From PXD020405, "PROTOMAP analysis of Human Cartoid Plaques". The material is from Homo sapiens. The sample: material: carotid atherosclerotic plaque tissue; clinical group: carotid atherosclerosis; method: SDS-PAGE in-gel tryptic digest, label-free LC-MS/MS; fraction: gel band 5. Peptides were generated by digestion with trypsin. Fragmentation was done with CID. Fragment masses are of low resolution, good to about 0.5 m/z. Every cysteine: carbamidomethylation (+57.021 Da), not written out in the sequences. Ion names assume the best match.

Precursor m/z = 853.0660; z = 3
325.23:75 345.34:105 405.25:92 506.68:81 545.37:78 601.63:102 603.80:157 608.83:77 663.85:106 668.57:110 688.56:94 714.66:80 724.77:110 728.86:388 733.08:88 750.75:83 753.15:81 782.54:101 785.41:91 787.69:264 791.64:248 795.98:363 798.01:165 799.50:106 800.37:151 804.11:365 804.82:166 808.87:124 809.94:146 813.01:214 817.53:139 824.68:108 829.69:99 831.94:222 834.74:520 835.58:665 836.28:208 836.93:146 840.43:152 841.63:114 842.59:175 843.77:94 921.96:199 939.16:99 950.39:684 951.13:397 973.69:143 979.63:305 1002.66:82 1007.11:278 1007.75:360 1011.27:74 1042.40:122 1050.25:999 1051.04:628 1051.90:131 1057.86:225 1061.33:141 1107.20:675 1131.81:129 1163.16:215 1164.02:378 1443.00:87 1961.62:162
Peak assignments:
b3: 345.34
b5: 545.37
y15-H2O+++: 608.83
b12++ or y11++: 668.57
b14++: 804.11
y21+++: 829.69
y14++: 840.43
y15++: 921.96
y16++: 950.39
y17++: 1007.11
y18++: 1050.25
b19++: 1061.33
y19++: 1107.20
y20++: 1164.02
Putative peptide: ACLISLGYDVENDRQGEAEFN[+0.9840]R (40%); alternatively ACLISLGYDVENDRQ[+0.9840]GEAEFNR (30%); alternatively ACLISLGYDVEN[+0.9840]DRQGEAEFNR (20%)
Protein's organism: Homo sapiens